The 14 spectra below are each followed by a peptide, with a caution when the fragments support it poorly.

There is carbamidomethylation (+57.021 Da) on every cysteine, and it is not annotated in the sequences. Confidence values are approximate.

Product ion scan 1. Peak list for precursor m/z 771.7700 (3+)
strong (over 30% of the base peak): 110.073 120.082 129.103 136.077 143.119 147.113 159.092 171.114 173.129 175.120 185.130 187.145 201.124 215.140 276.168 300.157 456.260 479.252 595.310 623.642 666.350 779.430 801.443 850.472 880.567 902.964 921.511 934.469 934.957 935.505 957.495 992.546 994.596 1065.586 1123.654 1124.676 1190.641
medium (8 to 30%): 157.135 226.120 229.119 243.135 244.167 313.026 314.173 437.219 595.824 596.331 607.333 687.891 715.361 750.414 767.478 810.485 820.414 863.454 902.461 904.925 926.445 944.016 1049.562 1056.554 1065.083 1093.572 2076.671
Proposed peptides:
#1 GLN(deam)VLRIINEPTAAAIAYGLDK (confident, 99%)
Interpreted peaks: b10 (1123.654), y6 (666.350), y9 (921.511), y1-H2O (129.103), y12 (1190.641), immonium Y (136.077), y10 (992.546), y1 (147.113), b2 (171.114), y8 (850.472), y7 (779.430), b8 (880.567), y5 (595.310), b9 (994.596), a2 (143.119), b7 (767.478), b13-H2O 2+ (687.891), y12 2+ (595.824)

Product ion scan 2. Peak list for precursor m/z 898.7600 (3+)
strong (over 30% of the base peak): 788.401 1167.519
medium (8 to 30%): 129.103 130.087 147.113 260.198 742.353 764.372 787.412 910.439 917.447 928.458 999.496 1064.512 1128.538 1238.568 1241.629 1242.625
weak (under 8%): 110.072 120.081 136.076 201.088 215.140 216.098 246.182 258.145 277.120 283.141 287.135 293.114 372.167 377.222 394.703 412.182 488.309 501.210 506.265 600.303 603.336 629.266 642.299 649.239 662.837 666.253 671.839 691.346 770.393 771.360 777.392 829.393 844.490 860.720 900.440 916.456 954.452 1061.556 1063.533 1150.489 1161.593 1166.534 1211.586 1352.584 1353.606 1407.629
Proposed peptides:
#1 YHEQLTVAEITNACFEPANQ(deam)MVK (fairly confident, 85%)
#2 YHEQLTVAEITNACFEPAN(deam)QMVK (doubtful, 5%)
Positional isomers that this scan does not fully resolve.
Interpreted peaks, taking the likeliest candidate: y7 (788.401), y9 (1064.512), y8 (917.447), y1 (147.113), y1-H2O (129.103), y1-NH3 (130.087), y3 (377.222), immonium F (120.081), immonium Y (136.076), y4 (506.265), internal EPAN (412.182), internal TNA (287.135), y2 (246.182), immonium H (110.072), y6 (691.346), internal PAN (283.141), y7 2+ (394.703)

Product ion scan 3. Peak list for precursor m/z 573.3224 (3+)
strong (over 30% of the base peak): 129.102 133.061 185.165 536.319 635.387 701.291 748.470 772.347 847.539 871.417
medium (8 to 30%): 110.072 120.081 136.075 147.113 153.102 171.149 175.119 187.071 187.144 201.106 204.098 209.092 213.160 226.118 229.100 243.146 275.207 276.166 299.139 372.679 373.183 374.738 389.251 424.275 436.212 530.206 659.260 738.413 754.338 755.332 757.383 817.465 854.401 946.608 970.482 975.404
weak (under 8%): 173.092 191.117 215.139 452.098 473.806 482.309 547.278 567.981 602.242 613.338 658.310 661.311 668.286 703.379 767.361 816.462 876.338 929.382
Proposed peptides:
#1 NKDEDGLVVLVFNKK (confident, 99%)
Interpreted peaks: y6 (748.470), b7 (772.347), y5 (635.387), y7 (847.539), b8 (871.417), y4 (536.319), internal LV-CO (185.165), y1-H2O (129.102), immonium F (120.081), b6 (659.260), internal LV (213.160), b9 (970.482), b2-NH3 (226.118), b2 (243.146), y3 (389.251), y8 (946.608), y6 2+ (374.738), y13 2+ (738.413), y7 2+ (424.275), y2 (275.207), y1 (147.113), b7-H2O (754.338), b8 2+ (436.212), y8 2+ (473.806), b5 (602.242)

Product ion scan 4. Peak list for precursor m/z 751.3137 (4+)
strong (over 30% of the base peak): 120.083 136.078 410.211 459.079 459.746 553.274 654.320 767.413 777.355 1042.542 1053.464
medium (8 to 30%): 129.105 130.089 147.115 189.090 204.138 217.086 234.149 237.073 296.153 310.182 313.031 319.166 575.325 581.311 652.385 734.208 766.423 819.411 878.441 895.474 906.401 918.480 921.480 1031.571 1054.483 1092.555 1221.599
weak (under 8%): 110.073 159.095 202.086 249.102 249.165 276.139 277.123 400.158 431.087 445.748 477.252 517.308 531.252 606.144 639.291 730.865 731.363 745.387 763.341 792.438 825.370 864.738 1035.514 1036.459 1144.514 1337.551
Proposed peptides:
#1 (carb)-NCSVMAVDCEDRRYCFQ(deam)ITSFDGK (doubtful, 30%)
#2 (carb)-N(deam)CSVMAVDCEDRRYCFQITSFDGK (doubtful, 20%)
#3 (carb)-NCSVMAVDCEDRRYCFQITSFDGK isolated at M+1 (doubtful, 10%)
#4 none of these (tentative, 40%)
Interpreted peaks, taking the likeliest candidate: immonium Y (136.078), y6 (654.320), immonium F (120.083), y1 (147.115), y2 (204.138), y3 (319.166), y8-H2O (878.441), y1-NH3 (130.089)

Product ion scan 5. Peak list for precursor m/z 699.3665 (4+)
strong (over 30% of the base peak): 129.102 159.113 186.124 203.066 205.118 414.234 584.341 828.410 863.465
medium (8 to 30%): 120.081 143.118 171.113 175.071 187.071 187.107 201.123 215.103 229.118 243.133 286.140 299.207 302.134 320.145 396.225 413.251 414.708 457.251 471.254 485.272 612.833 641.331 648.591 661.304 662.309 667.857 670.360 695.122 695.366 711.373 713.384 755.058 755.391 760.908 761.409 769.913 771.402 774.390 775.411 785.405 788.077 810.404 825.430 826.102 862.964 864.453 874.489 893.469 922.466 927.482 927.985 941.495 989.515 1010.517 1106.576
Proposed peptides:
#1 LGKDAVEDLESVGKGAVHDVKDVLDSV (confident, 99%)
Interpreted peaks: y2 (205.118), b8 (828.410), internal GK (186.124), b6 (584.341), b4 (414.234), internal DS (203.066), y17 2+ isotope (863.465), y2-H2O (187.107), b5 (485.272), y17 2+ (862.964), internal VE (229.118), b8 2+ (414.708), y15-H2O 2+ isotope (761.409), y15 2+ (769.913), y15-H2O 2+ (760.908), b7-H2O (695.366), internal VE-CO (201.123), b9 (941.495), b22 3+ isotope (755.391), b23 3+ (788.077), b7 (713.384), internal DAV (286.140), y9 (989.515), b3 (299.207), b9 2+ (471.254), y3-H2O (302.134), internal DS-CO (175.071), y18 2+ isotope (927.985), internal DA (187.071), b2 (171.113), b4-H2O (396.225), b16 2+ (785.405), y8 (874.489), b8-H2O (810.404), y18 2+ (927.482), a2 (143.118), b22 3+ (755.058), internal DV (215.103), y3 (320.145), internal LE (243.133), b20 2+ (1010.517)

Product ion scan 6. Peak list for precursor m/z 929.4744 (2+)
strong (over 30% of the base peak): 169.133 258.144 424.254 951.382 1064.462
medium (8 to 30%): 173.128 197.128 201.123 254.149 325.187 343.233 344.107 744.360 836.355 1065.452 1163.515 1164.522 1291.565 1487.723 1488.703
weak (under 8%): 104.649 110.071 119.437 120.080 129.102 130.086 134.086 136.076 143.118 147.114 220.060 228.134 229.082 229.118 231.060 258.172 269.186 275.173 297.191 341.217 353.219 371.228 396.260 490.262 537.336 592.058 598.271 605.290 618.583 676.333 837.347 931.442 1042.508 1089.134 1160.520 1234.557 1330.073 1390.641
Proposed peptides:
#1 SLGLPVGAVIN(deam)CADNTGAK (confident, 99%)
Interpreted peaks: b3 (258.144), y9 (951.382), internal PV-CO (169.133), internal PVGAV (424.254), y10 (1064.462), b2 (201.123), internal PVGA (325.187), y15 2+ (744.360), y15 (1487.723), y8 (836.355), a2 (173.128), internal PVG (254.149), a4 (343.233), internal PV (197.128), y11 isotope (1164.522), y11 (1163.515), y1 (147.114), y1-H2O (129.102), y5 (490.262), b4 (371.228), y1-NH3 (130.086), internal IN(deam) (229.118), y6 (605.290), y12 (1234.557), y14 (1390.641), internal GAVI (341.217), internal PVGAVI (537.336), y3 (275.173), b4-H2O (353.219), internal VGA (228.134), y7 (676.333)

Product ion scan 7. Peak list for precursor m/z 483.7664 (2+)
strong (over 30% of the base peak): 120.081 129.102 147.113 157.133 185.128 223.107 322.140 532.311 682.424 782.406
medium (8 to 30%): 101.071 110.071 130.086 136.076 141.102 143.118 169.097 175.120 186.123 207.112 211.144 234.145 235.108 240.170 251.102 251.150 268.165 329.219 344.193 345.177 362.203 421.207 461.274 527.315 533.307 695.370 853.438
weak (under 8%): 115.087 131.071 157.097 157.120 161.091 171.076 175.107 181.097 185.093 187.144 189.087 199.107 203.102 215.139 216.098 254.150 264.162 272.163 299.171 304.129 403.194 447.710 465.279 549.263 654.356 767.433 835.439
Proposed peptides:
#1 LASYAVQSK (confident, 99%)
Interpreted peaks: a2 (157.133), b2 (185.128), y7 (782.406), y5 (532.311), y1-H2O (129.102), internal ASY (322.140), y1 (147.113), internal SY-CO (223.107), y3 (362.203), y1-NH3 (130.086), internal YA-CO (207.112), y2 (234.145), immonium Y (136.076), y4 (461.274), y3-NH3 (345.177), y8 (853.438), y3-H2O (344.193), y6 (695.370), internal SY (251.102), internal SYAV (421.207), internal YA (235.108), immonium Q (101.071), internal ASY-H2O (304.129), b3-H2O (254.150), internal QS (216.098), y8-H2O (835.439), internal AVQ (299.171), b3 (272.163)

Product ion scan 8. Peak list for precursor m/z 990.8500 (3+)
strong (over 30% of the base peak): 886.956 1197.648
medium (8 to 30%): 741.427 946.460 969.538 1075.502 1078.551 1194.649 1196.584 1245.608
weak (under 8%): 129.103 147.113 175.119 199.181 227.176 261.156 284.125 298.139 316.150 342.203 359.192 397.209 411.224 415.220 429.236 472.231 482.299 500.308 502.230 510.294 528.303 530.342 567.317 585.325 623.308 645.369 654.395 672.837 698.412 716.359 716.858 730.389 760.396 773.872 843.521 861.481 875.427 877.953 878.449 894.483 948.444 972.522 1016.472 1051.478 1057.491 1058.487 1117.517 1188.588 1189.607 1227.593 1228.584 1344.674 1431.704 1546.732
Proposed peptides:
#1 (ac)-NSSPSAKDIKKILDSVGIEADDDRLNK (confident, 99%)
Interpreted peaks: y16 2+ (886.956), y11 (1245.608), y9 (1075.502), y8 (946.460), internal IL-CO (199.181), y14 2+ (773.872), y5 (645.369), y6 (760.396), internal ILD (342.203), internal IL (227.176), y13 2+ isotope (716.858), y13 2+ (716.359), y7 (875.427), y4 (530.342), y16-NH3 2+ (878.449), internal ILDS (429.236), y10 (1188.588), internal LDSV (415.220), y12 (1344.674), y14 (1546.732), y11-NH3 (1228.584), y11 2+ (623.308), y9-H2O isotope (1058.487), y9-H2O (1057.491), y13 (1431.704), y16-H2O 2+ (877.953), y2 (261.156), internal LDS (316.150), y1 (147.113), y1-H2O (129.103), y11-H2O (1227.593), internal LDS-H2O (298.139), y12 2+ (672.837)

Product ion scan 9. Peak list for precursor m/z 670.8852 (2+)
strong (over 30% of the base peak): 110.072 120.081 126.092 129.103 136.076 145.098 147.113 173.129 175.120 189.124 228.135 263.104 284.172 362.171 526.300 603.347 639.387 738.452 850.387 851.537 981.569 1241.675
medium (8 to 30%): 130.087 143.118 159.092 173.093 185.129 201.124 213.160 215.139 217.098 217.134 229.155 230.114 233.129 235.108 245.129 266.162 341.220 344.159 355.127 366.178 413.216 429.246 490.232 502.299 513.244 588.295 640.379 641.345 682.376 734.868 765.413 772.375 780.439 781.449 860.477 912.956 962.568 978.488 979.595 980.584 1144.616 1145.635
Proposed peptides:
#1 FDVQIVIIEHK (confident, 99%)
Interpreted peaks: immonium F (120.081), y6 (738.452), b2 (263.104), y7 (851.537), y2 (284.172), immonium H (110.072), y1-H2O (129.103), y5 (639.387), b3 (362.171), y1 (147.113), y4 (526.300), a2 (235.108), y8-NH3 (962.568), y8 (979.595), b4 (490.232), y3 (413.216), y1-NH3 (130.087), y2-H2O (266.162), internal VQI (341.220), b3-H2O (344.159)

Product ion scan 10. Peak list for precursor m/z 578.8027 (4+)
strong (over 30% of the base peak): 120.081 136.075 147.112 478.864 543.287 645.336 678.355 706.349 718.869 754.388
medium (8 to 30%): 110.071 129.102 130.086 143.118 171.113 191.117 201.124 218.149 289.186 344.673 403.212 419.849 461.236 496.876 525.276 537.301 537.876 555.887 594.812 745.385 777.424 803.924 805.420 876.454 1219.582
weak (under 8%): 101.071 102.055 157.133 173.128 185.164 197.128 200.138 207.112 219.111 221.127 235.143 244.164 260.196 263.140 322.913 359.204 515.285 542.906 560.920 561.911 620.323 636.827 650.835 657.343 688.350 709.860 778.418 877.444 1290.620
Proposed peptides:
#1 RTTPSYVAFTDTERLIGDAAK (confident, 99%)
Interpreted peaks: b6 (706.349), y14 2+ (754.388), immonium Y (136.075), y13 2+ (718.869), immonium F (120.081), y12 2+ (645.336), y1 (147.112), b5 (543.287), a6 (678.355), y1-H2O (129.102), y1-NH3 (130.086), b5-H2O (525.276), y3 (289.186), b7 (805.420), internal VA-CO (143.118), y11 2+ (594.812), internal AF-CO (191.117), y10 2+ (537.301), y15 2+ (803.924), b8 (876.454), y2 (218.149), y5 (461.236), a7 (777.424), y14-H2O 2+ (745.385), b7 2+ (403.212), internal VA (171.113), b6-H2O 2+ (344.673), y2-NH3 (201.124), immonium E (102.055), b3 (359.204), y12-NH3 2+ (636.827), y13-H2O 2+ (709.860), y2-H2O (200.138), internal AF (219.111), b5-H2O 2+ (263.140)

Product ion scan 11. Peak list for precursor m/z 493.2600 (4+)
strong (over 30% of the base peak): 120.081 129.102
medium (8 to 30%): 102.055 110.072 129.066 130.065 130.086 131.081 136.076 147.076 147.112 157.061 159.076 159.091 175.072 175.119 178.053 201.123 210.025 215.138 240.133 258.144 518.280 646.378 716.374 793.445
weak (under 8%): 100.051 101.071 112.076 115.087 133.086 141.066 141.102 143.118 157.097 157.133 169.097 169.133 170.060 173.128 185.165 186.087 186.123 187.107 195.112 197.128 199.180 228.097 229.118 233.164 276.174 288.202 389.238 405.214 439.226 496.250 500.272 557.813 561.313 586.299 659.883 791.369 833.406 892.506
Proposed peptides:
#1 SSASDGFKANLVFKEIEK (fairly confident, 90%)
Interpreted peaks: y1-H2O (129.102), immonium F (120.081), y1 (147.112), immonium E (102.055), a2 (147.076), y1-NH3 (130.086), y6 (793.445), b2 (175.072), y4 (518.280), y2-H2O (258.144), b2-H2O (157.061), y5 (646.378), internal FKE (405.214), b3-H2O (228.097), y3 (389.238), y11 2+ (659.883), y4-H2O (500.272), y7 (892.506)

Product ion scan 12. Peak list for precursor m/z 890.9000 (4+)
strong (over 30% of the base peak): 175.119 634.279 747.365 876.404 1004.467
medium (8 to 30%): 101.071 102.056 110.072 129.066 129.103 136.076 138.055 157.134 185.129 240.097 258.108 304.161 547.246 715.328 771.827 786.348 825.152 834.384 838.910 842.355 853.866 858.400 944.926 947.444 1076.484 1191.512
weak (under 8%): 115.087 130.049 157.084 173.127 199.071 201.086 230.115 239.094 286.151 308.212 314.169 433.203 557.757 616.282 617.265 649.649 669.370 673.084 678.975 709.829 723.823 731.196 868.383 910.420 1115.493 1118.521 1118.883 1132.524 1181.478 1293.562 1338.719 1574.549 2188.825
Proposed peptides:
#1 KLAEQ(deam)AERYDDMAACMKSVTEQGAELSNEER (tentative, 50%)
#2 KLAEQAERYDDMAACMKSVTEQGAELSNEER isolated at M+1 (doubtful, 35%)
The extra dalton could be deamidation or an isotope peak.
Interpreted peaks, taking the likeliest candidate: y5 (634.279), y6 (747.365), y7 (876.404), y9 (1004.467), y1 (175.119), internal LA-CO (157.134), y2 (304.161), internal LA (185.129), y15 2+ (838.910), y4 (547.246), immonium E (102.056), y8 (947.444), y7-H2O (858.400), internal EQ-H2O (240.097), immonium Y (136.076), internal GA (129.066), immonium Q (101.071), internal EQ (258.108), y10 (1132.524), b15-H2O 2+ (868.383), y10-NH3 (1115.493), y10-H2O 2+ (557.757), internal EQ-CO (230.115), internal AE (201.086), y2-H2O (286.151), internal LAE (314.169), y3 (433.203)

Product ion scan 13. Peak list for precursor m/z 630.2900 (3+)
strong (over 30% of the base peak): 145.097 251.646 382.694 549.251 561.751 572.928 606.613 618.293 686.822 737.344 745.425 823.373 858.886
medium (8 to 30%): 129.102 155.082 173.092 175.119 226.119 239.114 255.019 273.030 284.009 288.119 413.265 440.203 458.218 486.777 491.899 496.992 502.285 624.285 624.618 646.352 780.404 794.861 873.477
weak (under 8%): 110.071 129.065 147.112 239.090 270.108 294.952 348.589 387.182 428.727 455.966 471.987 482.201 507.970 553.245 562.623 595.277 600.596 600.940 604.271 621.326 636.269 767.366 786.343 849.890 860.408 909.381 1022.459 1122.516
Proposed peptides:
#1 ATAGDTHLGGEDFDN(deam)RLV (fairly confident, 90%)
Interpreted peaks: y16 2+ (858.886), y16 3+ (572.928), y11 2+ (618.293), y15 2+ (823.373), y10 2+ (561.751), y13 2+ (737.344), y6 2+ (382.694), y4 2+ (251.646), y12 2+ (686.822), a2 (145.097), y15 3+ (549.251), y17 3+ (606.613), p-NH3 3+ (624.618), b2 (173.092), y14 2+ (794.861), p-H2O 3+ (624.285), b3-H2O (226.119), b2-H2O (155.082), internal TH (239.114), y7 2+ (440.203), y4 (502.285), b7-H2O (636.269), immonium H (110.071), y10 (1122.516), b8 (767.366), y16-H2O 2+ (849.890), y14-NH3 2+ (786.343), internal AG (129.065), y10-NH3 2+ (553.245)

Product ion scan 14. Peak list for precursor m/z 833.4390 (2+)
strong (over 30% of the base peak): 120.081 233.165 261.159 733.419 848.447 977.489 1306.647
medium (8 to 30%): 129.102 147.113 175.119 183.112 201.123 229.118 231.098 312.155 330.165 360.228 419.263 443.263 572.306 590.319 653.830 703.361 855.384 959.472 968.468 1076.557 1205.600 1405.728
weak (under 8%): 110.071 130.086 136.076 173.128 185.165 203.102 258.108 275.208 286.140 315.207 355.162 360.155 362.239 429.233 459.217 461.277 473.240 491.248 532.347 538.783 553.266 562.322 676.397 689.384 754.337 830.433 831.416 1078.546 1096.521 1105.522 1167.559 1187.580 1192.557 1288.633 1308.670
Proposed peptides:
#1 FLVTEVEN(deam)GGSLGSKK (confident, 99%)
Interpreted peaks: b2 (261.159), a2 (233.165), y9 (848.447), y8 (733.419), y10 (977.489), immonium F (120.081), y13 (1306.647), y11 (1076.557), internal VT (201.123), y12 (1205.600), b3 (360.228), y1-H2O (129.102), internal TE (231.098), internal VTE (330.165), y14 (1405.728), b5 (590.319), y10-H2O (959.472), internal VTE-H2O (312.155), y4 (419.263), y14 2+ (703.361), b5-H2O (572.306), y13 2+ (653.830), y1 (147.113), b4-H2O (443.263), internal VT-H2O (183.112), b4 (461.277), y7 (676.397), y12-H2O (1187.580), internal VT-CO (173.128), y5 (532.347), b6 (689.384), y9-H2O (830.433), y13-H2O (1288.633), y3 (362.239), internal VTEV (429.233), internal TE-CO (203.102), y9-NH3 (831.416), a5 (562.322), y1-NH3 (130.086), y11 2+ (538.783), y2 (275.208)
Further peaks fit a co-eluting peptide: DLGSVSHLTGYETER (2+, m/z 832.40): y1 (175.119), b2 (229.118), b3 (286.140), y6 (754.337), y7 (855.384), y8 (968.468), y9 (1105.522), y10 (1192.557)

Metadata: This one is from Homo sapiens. The method of fragmentation was HCD.